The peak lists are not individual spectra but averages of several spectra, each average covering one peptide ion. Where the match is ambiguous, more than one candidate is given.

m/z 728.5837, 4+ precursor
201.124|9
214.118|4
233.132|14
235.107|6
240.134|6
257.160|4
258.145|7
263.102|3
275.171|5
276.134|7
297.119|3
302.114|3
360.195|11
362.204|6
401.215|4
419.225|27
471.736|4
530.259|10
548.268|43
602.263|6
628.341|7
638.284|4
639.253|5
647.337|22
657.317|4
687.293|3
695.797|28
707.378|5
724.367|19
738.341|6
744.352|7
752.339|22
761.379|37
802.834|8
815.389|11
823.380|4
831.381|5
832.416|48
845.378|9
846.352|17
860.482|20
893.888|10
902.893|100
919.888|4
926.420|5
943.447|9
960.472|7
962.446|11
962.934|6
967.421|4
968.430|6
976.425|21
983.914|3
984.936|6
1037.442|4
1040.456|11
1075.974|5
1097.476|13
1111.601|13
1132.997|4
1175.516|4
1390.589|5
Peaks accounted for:
275.171,y2
362.204,y3
419.225,y4
548.268,y5
647.337,y6
761.379,y7
832.416,y8
960.472,y9
201.124,b2
258.145,b3
638.284,b11 2+
1390.589,b12
695.797,b12 2+
752.339,b13 2+
845.378,b14 2+
902.893,b15 2+
602.263,b15 3+
976.425,b16 2+
1040.456,b17 2+
1075.974,b18 2+
1132.997,b19 2+
257.160,y2-H2O
401.215,y4-H2O
530.259,y5-H2O
744.352,y7-NH3
815.389,y8-NH3
943.447,y9-NH3
471.736,y9-H2O 2+
240.134,b3-H2O
893.888,b15-H2O 2+
967.421,b16-H2O 2+
214.118,internal-NV
235.107,internal-DF-CO
263.102,internal-DF
276.134,internal-FQ
302.114,internal-WD
Candidate peptides: {"ISGEEDRYSHTDLWDFQANVEGSQK": "99%"}
Modified residues: none
Explained intensity: 71%
Bonds covered: 15 of 24
Protein match: Iron uptake system component EfeO (efeO, P0AB24)
Protein's organism: Escherichia coli
Residues whose order the peaks leave open: I1-S2, E4-T11, Q24-K25

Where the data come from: The biological source of the sample is Escherichia coli. Fragmentation was carried out by HCD.